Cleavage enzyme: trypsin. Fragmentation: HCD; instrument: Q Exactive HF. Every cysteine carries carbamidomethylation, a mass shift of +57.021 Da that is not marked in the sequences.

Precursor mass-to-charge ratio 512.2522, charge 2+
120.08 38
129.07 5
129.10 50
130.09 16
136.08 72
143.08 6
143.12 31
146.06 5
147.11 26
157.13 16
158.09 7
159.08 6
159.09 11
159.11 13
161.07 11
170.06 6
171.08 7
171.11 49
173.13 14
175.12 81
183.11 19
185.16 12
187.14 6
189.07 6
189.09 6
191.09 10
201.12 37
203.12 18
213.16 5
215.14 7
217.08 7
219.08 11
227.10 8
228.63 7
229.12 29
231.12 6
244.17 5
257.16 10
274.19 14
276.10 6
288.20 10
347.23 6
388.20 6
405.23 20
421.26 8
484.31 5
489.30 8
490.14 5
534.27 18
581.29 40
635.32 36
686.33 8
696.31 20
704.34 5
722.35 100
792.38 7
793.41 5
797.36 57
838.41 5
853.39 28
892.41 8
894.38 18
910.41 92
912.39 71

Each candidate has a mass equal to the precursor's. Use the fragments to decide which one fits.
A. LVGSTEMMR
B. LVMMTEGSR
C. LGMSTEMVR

Option: C; peptide: LGMSTEMVR. Ion matches (b and y): 3 for A, 3 for B and 9 for C.

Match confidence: 99%
Matched peaks:
143.12	a2
158.09	y1-NH3
171.11	b2
175.12	y1
257.16	y2-NH3
274.19	y2
276.10	int(GMS)
388.20	y3-NH3
405.23	y3
534.27	y4
635.32	y5
704.34	y6-H2O
722.35	y6
853.39	y7
910.41	y8
Probably mixed in: IDTDCFVR, 2+, precursor 513.24. Ions: b2 229.12, y3 421.26, y4 581.29, y5 696.31, y6 797.36, y7 912.39